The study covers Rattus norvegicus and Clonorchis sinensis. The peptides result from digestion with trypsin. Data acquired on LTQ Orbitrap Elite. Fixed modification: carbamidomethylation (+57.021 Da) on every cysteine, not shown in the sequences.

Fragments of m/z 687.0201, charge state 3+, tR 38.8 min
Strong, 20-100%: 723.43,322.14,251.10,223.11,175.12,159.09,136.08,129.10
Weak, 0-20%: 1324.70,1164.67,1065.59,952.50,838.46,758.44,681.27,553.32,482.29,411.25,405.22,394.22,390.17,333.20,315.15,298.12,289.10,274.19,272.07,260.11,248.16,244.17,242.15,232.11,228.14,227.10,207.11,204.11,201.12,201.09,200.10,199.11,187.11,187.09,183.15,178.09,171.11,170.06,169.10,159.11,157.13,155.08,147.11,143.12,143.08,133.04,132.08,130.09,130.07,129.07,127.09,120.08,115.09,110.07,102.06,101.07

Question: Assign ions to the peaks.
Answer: 175.12 (y1); 274.19 (y2); 411.25 (y3); 482.29 (y4); 553.32 (y5); 723.43 (y7); 838.46 (y8); 952.50 (y9); 1065.59 (y10); 1164.67 (y11); 1324.70 (y12); 251.10 (b2); 322.14 (b3); 394.22 (y3-17); 223.11 (a2); 115.09 (int AA-28); 143.08 (int AA); 143.12 (int AV-28); 171.11 (int AV); 228.14 (int LN); 232.11 (int CV-28); 242.15 (int GLA); 260.11 (int CV); 289.10 (int QC); 315.15 (int WQ); 101.07 (Imm-Q); 110.07 (Imm-H); 133.04 (Imm-C(cam)); 136.08 (Imm-Y); 159.09 (Imm-W)

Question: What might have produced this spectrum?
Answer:
  SYAVWQCVLNDGLAAHVR - 0.99

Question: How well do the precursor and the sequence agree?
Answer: The error is +13.6 ppm relative to the theoretical m/z of 687.0108.

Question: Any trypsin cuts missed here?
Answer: Zero.

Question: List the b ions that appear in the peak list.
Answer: b2 and b3.